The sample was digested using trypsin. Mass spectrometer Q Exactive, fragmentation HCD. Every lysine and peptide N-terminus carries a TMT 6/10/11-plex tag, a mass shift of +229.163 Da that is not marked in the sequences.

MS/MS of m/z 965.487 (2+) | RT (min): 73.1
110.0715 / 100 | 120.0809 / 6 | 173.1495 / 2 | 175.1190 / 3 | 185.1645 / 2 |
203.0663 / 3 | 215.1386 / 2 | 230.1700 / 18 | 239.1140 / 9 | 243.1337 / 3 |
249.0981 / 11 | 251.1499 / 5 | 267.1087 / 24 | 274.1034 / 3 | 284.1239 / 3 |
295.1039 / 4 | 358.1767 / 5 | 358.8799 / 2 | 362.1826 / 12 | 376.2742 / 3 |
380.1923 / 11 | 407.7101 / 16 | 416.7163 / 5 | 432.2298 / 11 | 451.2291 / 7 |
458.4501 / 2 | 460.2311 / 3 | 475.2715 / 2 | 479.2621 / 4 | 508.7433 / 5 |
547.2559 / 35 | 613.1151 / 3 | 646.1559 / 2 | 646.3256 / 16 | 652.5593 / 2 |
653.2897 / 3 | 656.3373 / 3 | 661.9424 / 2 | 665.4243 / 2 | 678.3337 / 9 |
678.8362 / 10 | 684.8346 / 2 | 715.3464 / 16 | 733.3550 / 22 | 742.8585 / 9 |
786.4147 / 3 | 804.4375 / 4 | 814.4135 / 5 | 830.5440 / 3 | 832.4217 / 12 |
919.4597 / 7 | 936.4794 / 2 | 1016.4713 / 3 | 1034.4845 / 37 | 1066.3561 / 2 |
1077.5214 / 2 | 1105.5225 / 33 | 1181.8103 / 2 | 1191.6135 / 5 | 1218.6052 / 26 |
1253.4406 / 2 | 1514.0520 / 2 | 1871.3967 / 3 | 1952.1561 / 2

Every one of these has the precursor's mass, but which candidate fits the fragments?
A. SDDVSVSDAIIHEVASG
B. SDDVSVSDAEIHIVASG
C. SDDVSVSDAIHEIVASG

C, SDDVSVSDAIHEIVASG. Series b and y, matched ions: 9 for A, 9 for B and 11 for C.

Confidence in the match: 0.99
Identified fragments: 110.07 (immonium H), 203.07 (internal SD), 215.14 (internal EI-CO), 230.17 (tag ion), 239.11 (internal HE-CO), 243.13 (internal EI), 249.10 (internal HE-H2O), 251.15 (internal IH), 267.11 (internal HE), 274.10 (internal SDA), 362.18 (internal IHE-H2O), 380.19 (internal IHE), 432.23 (b_2), 451.23 (internal AIHE), 479.26 (internal HEIV), 547.26 (b_3), 646.33 (b_4), 678.33 (b_11++), 678.84 (b_11++ M+1), 715.35 (b_5-H2O), 733.36 (b_5), 742.86 (b_12++), 814.41 (b_6-H2O), 832.42 (b_6), 919.46 (b_7), 1016.47 (b_8-H2O), 1034.48 (b_8), 1077.52 (a_9), 1105.52 (b_9), 1218.61 (b_10)